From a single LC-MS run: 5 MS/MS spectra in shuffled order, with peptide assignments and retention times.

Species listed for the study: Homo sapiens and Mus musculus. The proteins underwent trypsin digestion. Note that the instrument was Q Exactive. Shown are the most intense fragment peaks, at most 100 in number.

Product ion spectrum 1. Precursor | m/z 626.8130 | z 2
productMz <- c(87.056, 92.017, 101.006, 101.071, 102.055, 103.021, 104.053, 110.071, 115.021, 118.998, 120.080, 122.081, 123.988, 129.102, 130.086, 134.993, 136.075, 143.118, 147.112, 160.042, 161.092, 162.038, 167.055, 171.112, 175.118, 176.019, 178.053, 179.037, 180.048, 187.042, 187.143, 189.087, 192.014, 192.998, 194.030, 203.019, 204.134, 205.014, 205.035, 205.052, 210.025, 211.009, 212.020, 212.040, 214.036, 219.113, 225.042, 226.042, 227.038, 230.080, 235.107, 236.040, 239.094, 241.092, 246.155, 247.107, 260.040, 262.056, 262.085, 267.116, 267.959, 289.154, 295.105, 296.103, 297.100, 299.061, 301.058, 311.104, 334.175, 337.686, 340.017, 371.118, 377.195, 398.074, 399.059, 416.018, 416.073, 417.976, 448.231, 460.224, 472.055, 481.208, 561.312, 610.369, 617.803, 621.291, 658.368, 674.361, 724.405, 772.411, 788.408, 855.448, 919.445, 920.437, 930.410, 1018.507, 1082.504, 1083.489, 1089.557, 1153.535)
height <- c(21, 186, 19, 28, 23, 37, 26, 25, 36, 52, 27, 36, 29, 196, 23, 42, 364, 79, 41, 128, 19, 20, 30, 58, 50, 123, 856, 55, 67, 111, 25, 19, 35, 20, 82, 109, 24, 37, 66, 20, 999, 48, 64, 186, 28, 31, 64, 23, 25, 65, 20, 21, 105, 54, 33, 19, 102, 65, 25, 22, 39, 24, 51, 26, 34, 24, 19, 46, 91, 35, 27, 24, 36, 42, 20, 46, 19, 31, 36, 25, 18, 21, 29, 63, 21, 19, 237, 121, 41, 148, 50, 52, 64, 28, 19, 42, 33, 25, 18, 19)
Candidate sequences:
  VAYM[Oxidation]NPIAMAR, probability 99%
Peak labels: 175.118 is y1 +R; 246.155 is y2 +A; 377.195 is y3 +M; 448.231 is y4 +A; 561.312 is y5 +I; 658.368 is y6 +P; 772.411 is y7 +N; 919.445 is y8 +M[Oxidation]; 460.224 is y8^2; 1082.504 is y9 +Y; 1153.535 is y10 +A; 171.112 is b2 +VA; 334.175 is b3 +Y; 481.208 is b4 +M[Oxidation]; 855.448 is y8-64; 1018.507 is y9-64; 143.118 is a2; 617.803 is precursor-18^2; 87.056 is imm. N; 104.053 is imm. M; 136.075 is imm. Y
Eluted at 88.4 min

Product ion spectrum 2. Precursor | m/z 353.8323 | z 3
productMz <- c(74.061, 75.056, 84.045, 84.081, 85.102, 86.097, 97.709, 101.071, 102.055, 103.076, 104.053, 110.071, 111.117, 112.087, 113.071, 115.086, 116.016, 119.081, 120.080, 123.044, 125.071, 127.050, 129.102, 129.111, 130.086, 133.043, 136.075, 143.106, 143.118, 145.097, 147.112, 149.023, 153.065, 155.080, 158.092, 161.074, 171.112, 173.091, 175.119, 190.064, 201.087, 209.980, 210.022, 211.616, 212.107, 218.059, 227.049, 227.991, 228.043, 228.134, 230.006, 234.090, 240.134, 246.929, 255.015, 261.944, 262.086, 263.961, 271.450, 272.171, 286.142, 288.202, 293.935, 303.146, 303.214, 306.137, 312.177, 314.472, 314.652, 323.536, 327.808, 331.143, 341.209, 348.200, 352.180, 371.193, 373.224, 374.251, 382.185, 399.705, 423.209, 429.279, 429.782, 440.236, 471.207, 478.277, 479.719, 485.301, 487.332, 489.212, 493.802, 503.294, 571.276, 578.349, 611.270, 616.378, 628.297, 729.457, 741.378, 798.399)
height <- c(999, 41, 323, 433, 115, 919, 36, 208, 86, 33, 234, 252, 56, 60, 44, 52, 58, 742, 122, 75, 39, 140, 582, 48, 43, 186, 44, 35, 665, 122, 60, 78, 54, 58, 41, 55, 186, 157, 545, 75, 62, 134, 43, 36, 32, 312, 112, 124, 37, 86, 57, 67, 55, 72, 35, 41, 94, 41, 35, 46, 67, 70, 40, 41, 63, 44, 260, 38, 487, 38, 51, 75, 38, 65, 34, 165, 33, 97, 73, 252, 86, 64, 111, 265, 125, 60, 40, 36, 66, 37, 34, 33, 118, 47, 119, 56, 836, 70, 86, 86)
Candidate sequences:
  TC[Carbamidomethyl]GLGMQHR, probability 99%
Peak labels: 175.119 is y1 +R; 312.177 is y2 +H; 440.236 is y3 +Q; 571.276 is y4 +M; 286.142 is y4^2; 628.297 is y5 +G; 314.652 is y5^2; 741.378 is y6 +L; 371.193 is y6^2; 798.399 is y7 +G; 399.705 is y7^2; 479.719 is y8^2 +C[Carbamidomethyl]; 262.086 is b2 +TC[Carbamidomethyl]; 489.212 is b5 +GLG; 158.092 is y1-17; 423.209 is y3-17; 212.107 is y3-17^2; 611.270 is y5-17; 306.137 is y5-17^2; 471.207 is b5-18; 74.061 is a1; 234.090 is a2; 143.118 is internal GL-28; 171.112 is internal GL; 190.064 is internal C[Carbamidomethyl]G-28; 218.059 is internal C[Carbamidomethyl]G; 228.134 is internal GLG; 331.143 is internal C[Carbamidomethyl]GL; 84.045 is imm. Q-17; 86.097 is imm. L/I; 101.071 is imm. Q; 104.053 is imm. M; 110.071 is imm. H; 112.087 is imm. R-17; 133.043 is imm. C(cam)
Eluted at 36.0 min

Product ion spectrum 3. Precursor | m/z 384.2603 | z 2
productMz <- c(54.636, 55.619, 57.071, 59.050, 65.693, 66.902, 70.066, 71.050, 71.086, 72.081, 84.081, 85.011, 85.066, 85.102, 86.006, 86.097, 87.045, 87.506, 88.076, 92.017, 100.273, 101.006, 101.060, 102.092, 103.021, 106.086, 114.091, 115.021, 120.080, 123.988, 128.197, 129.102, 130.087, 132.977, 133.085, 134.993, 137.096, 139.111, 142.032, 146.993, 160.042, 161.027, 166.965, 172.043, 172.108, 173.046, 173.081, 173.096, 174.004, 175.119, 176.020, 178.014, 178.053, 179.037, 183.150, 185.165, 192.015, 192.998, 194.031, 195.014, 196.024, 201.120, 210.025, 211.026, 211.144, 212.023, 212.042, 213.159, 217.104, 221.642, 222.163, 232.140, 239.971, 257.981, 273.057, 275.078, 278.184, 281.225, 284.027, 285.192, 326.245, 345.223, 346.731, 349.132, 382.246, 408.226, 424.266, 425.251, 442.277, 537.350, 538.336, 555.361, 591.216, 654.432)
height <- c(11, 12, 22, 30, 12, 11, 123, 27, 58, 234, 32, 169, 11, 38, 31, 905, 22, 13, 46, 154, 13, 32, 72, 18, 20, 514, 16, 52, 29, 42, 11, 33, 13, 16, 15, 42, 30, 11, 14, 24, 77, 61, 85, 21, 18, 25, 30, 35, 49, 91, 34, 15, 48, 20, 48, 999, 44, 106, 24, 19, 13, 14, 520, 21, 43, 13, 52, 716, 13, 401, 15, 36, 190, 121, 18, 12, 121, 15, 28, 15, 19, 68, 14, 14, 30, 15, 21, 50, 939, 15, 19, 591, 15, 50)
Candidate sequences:
  LVLPLGR, probability 99%
Peak labels: 175.119 is y1 +R; 232.140 is y2 +G; 345.223 is y3 +L; 442.277 is y4 +P; 221.642 is y4^2; 555.361 is y5 +L; 278.184 is y5^2; 654.432 is y6 +V; 213.159 is b2 +LV; 326.245 is b3 +L; 424.266 is y4-18; 425.251 is y4-17; 538.336 is y5-17; 185.165 is a2; 183.150 is internal LP-28; 211.144 is internal LP; 70.066 is imm. P; 72.081 is imm. V; 86.097 is imm. L/I
Eluted at 94.4 min

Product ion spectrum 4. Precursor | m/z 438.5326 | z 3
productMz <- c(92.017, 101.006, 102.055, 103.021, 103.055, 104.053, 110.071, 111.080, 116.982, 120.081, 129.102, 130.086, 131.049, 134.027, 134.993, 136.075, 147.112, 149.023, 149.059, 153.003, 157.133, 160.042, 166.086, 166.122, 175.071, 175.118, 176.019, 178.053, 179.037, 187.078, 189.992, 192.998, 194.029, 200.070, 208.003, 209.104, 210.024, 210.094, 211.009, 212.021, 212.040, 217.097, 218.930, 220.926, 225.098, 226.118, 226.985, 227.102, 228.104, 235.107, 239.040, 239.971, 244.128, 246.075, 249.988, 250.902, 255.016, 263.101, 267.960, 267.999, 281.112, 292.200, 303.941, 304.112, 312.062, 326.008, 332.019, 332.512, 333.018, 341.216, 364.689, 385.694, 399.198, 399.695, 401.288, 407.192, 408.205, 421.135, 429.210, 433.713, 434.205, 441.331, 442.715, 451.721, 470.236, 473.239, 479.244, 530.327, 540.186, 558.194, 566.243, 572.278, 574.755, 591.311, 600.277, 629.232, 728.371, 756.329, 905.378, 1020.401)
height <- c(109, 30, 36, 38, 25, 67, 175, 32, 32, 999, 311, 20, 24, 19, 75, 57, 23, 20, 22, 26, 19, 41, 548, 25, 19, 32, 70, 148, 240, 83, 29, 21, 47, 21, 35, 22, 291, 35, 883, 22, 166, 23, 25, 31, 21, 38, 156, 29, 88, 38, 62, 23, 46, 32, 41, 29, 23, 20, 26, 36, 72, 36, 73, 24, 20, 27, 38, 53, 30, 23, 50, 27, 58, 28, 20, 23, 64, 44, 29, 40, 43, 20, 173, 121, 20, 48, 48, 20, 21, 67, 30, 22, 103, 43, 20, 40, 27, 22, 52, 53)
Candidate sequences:
  KDYLAHSSMDF, probability 99%
Peak labels: 166.086 is y1 +F; 281.112 is y2 +D; 244.128 is b2 +KD; 407.192 is b3 +Y; 591.311 is b5 +LA; 728.371 is b6 +H; 364.689 is b6^2; 408.205 is b7^2 +S; 451.721 is b8^2 +S; 574.755 is b10^2 +MD; 263.101 is y2-18; 226.118 is b2-18; 227.102 is b2-17; 399.198 is b7-18^2; 399.695 is b7-17^2; 442.715 is b8-18^2; 566.243 is b10-17^2; 421.135 is internal SSMD; 104.053 is imm. M; 110.071 is imm. H; 120.081 is imm. F; 136.075 is imm. Y
Eluted at 91.0 min

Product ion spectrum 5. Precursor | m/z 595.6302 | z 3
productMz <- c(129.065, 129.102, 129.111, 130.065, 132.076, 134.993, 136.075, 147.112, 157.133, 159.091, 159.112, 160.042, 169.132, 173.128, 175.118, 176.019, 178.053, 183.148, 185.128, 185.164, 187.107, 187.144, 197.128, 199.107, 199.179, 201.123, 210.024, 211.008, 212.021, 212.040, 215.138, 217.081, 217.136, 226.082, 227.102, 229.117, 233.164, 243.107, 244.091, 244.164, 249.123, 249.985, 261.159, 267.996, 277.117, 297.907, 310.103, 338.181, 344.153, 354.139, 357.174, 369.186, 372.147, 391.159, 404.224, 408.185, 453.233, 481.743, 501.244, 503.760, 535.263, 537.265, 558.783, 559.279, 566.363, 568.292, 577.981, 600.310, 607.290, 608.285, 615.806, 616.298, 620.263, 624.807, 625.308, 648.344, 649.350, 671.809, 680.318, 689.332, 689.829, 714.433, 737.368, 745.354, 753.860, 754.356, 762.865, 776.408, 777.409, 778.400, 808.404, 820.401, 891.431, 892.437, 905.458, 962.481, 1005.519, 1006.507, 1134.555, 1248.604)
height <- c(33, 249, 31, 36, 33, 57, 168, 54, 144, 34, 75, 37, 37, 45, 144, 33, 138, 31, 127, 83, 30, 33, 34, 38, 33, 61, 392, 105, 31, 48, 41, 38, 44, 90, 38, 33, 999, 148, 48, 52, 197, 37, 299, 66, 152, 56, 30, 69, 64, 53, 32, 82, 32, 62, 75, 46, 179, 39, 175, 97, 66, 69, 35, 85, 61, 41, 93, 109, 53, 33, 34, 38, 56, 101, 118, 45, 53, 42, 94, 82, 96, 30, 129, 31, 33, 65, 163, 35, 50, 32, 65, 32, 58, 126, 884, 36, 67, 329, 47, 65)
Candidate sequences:
  FLFENQTPAHVYYR, probability 99%
Peak labels: 175.118 is y1 +R; 338.181 is y2 +Y; 501.244 is y3 +Y; 600.310 is y4 +V; 737.368 is y5 +H; 369.186 is y5^2; 808.404 is y6 +A; 905.458 is y7 +P; 453.233 is y7^2; 1006.507 is y8 +T; 503.760 is y8^2; 1134.555 is y9 +Q; 1248.604 is y10 +N; 624.807 is y10^2; 689.332 is y11^2 +E; 762.865 is y12^2 +F; 261.159 is b2 +FL; 537.265 is b4 +FE; 558.783 is y9-18^2; 559.279 is y9-17^2; 615.806 is y10-18^2; 616.298 is y10-17^2; 680.318 is y11-18^2; 753.860 is y12-18^2; 754.356 is y12-17^2; 233.164 is a2; 199.107 is internal TP; 226.082 is internal EN-18; 243.107 is internal NQ; 244.091 is internal EN; 249.123 is internal FE-28; 277.117 is internal FE; 344.153 is internal NQT; 354.139 is internal ENQ-18; 372.147 is internal ENQ; 391.159 is internal FEN; 129.111 is imm. R; 136.075 is imm. Y; 625.308 is y10^2 M+1; 689.829 is y11^2 M+1
Eluted at 130.7 min